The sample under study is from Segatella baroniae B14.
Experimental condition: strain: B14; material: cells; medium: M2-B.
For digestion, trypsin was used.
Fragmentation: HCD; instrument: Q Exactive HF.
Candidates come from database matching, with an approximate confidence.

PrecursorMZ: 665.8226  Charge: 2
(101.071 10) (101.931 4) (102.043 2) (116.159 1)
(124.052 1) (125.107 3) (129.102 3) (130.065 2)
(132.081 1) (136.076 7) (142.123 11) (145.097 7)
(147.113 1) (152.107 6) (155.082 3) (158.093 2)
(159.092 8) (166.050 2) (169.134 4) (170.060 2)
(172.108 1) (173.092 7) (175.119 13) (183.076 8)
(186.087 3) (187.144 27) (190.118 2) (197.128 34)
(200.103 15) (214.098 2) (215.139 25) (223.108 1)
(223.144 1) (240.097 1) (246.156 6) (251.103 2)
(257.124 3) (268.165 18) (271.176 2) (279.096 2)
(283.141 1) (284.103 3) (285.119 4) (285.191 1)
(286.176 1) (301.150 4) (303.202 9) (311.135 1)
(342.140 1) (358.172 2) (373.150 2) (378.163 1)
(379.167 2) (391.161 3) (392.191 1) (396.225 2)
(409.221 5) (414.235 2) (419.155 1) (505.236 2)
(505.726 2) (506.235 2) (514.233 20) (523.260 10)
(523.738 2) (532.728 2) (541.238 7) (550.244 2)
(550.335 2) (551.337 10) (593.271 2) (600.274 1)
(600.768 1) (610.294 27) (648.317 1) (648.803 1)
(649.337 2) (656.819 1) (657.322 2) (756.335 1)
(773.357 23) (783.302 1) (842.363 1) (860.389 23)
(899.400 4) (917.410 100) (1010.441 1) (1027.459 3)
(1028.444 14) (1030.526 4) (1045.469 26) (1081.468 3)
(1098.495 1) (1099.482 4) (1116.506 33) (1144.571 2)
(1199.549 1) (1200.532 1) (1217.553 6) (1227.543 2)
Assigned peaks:
- y(1) +R, 175.119
- y(2) +A, 246.156
- y(3) +Y, 409.221
- y(4) +N, 523.260
- y(5) +S, 610.294
- y(6) +Y, 773.357
- y(7) +S, 860.389
- y(8) +G, 917.410
- y(9) +Q, 1045.469
- y(10) +A, 1116.506
- y(11) +T, 1217.553
- b(2) +LT, 215.139
- b(3) +A, 286.176
- b(4) +Q, 414.235
- y(1)-NH3, 158.093
- y(3)-NH3, 392.191
- y(4)-NH3, 506.235
- y(5)-NH3, 593.271
- y(6)-NH3, 756.335
- y(8)-H2O, 899.400
- y(9)-H2O, 1027.459
- y(9)-NH3, 1028.444
- y(9)-H2O(2+), 514.233
- y(10)-H2O, 1098.495
- y(10)-NH3, 1099.482
- y(10)-NH3(2+), 550.244
- y(11)-H2O, 1199.549
- y(11)-NH3, 1200.532
- y(11)-H2O(2+), 600.274
- y(11)-NH3(2+), 600.768
- b(2)-H2O, 197.128
- b(3)-H2O, 268.165
- b(4)-H2O, 396.225
- a(2), 187.144
- precursor-H2O(2+), 656.819
- int(TA-CO), 145.097
- int(TA-H2O), 155.082
- int(AQ-CO), 172.108
- int(TA), 173.092
- int(QG), 186.087
- int(AQ), 200.103
- int(SY-CO), 223.108
- int(SY), 251.103
- int(AQG), 257.124
- int(TAQ-H2O), 283.141
- int(TAQ), 301.150
- int(TAQG), 358.172
- immonium Q, 101.071
- immonium Y, 136.076
Candidate peptides:
1. LTAQGSYSNYAR: near certain
Modifications: none | Calculated mass: 1329.6313 Da | Mass error: -0.5 ppm | Explained intensity: 78% | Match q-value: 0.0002 | Neutral mass: 1329.631 Da | Stretches of unproven order: none